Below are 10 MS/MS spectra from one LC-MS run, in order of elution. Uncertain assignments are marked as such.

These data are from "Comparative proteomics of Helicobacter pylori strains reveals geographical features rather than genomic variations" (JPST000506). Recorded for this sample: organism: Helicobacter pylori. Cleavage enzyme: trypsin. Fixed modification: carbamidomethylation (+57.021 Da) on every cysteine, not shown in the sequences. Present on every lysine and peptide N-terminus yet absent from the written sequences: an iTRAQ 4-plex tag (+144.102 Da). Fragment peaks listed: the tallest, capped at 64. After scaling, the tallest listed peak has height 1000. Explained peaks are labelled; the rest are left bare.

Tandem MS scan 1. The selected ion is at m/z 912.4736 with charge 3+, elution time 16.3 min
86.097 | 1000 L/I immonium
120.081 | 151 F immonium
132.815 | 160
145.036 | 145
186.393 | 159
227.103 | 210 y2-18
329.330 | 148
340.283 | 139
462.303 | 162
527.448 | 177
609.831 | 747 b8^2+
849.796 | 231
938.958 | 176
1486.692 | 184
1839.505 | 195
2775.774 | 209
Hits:
1) TKPMLETEVLDNDGGGLATIFEP, 60%

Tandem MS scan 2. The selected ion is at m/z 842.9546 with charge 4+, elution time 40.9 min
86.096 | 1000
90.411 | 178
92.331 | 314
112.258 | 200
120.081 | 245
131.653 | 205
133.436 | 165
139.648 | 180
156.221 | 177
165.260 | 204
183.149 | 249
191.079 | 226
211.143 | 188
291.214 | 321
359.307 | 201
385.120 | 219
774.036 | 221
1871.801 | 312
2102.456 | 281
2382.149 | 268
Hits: no confident match

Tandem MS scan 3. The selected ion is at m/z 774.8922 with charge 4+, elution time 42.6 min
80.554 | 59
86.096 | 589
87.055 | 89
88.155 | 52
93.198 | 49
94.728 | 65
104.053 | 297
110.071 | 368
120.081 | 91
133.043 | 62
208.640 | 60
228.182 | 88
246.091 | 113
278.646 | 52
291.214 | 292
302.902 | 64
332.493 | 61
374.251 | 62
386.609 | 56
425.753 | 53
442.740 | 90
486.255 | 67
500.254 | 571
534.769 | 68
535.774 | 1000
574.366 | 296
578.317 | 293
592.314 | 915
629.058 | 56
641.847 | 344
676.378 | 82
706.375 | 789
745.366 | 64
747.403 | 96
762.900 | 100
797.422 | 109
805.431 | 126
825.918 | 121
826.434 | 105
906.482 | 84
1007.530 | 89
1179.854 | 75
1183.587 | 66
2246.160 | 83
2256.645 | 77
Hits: no peptide assigned

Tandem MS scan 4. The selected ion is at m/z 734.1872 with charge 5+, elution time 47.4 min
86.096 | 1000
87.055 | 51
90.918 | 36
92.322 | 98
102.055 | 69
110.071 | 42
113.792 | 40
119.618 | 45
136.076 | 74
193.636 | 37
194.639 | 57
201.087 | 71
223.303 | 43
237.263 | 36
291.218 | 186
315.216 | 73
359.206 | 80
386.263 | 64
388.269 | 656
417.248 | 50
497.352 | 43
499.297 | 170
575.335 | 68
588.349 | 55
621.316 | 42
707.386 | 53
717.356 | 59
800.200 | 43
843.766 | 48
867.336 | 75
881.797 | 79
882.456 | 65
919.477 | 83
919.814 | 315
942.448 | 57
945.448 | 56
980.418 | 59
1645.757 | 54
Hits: none found

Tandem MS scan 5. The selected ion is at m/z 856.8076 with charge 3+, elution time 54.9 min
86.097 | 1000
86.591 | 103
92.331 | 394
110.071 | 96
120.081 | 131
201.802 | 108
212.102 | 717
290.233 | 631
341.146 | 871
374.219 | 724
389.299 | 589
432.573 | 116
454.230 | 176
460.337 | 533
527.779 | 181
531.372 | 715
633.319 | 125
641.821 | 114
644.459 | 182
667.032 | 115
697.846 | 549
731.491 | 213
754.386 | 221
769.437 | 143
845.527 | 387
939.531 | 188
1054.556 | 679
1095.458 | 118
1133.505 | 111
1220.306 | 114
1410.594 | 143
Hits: no peptide assigned

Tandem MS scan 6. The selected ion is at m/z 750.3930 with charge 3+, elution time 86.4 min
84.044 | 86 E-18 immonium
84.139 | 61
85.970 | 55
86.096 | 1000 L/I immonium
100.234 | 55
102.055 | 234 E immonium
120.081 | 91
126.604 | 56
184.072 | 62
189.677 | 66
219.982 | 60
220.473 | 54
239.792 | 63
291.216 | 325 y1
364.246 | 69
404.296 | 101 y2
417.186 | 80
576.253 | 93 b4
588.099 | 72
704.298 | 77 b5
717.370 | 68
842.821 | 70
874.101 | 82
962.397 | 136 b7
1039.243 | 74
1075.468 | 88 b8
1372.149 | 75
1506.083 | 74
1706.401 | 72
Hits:
1) NADMQEELIASLEEQLK, 90%

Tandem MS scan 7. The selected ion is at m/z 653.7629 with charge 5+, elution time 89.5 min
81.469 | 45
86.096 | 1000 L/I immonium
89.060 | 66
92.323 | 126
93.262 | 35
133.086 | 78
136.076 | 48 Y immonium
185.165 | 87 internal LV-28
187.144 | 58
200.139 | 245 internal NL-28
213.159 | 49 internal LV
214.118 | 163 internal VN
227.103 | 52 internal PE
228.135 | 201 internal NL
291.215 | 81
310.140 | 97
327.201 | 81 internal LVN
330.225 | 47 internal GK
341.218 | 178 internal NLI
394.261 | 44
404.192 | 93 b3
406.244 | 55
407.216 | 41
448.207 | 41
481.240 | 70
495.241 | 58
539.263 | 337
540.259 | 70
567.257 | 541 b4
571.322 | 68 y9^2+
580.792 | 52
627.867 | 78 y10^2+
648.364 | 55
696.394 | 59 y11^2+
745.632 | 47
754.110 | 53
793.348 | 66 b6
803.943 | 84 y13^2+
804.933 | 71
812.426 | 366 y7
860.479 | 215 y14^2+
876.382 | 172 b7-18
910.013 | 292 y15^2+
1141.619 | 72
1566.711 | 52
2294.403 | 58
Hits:
1) DSGYPETLVNLIVLSQHLGKPPEVTNR, 90%

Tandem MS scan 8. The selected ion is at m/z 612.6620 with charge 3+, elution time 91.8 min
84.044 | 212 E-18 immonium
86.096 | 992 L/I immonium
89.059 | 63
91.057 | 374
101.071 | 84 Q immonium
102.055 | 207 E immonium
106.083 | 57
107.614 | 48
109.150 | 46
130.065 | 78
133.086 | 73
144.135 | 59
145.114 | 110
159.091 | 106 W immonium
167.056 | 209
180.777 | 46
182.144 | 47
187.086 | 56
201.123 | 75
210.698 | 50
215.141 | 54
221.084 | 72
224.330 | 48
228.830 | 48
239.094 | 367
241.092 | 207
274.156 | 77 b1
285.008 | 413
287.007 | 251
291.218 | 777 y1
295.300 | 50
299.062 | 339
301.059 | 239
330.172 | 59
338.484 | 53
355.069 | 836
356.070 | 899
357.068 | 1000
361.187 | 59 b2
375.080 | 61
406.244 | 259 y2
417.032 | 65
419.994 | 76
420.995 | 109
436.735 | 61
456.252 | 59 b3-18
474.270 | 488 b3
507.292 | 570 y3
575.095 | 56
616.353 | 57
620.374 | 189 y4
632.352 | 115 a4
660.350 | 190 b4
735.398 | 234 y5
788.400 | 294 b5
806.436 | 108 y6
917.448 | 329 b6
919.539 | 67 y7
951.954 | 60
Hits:
1) ESLWQELADITDK, 99%

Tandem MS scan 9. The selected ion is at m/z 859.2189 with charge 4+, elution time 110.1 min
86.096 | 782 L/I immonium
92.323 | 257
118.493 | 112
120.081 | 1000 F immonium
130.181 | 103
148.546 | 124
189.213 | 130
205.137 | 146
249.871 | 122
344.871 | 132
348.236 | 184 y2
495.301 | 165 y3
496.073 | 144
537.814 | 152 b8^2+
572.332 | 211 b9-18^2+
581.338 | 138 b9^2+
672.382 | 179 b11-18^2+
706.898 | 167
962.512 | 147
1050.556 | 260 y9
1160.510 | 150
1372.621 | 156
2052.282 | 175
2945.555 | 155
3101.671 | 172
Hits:
1) KVDSSVLGSLSSVPLTGFSFSPGNSSLFGK, 60%

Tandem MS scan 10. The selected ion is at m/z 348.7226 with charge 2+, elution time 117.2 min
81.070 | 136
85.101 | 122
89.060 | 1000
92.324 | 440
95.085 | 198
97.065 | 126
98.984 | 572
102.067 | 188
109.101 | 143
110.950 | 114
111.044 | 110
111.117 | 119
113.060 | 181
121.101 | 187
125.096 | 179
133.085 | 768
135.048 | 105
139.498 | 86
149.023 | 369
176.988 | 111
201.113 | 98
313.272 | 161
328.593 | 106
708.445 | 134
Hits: unidentified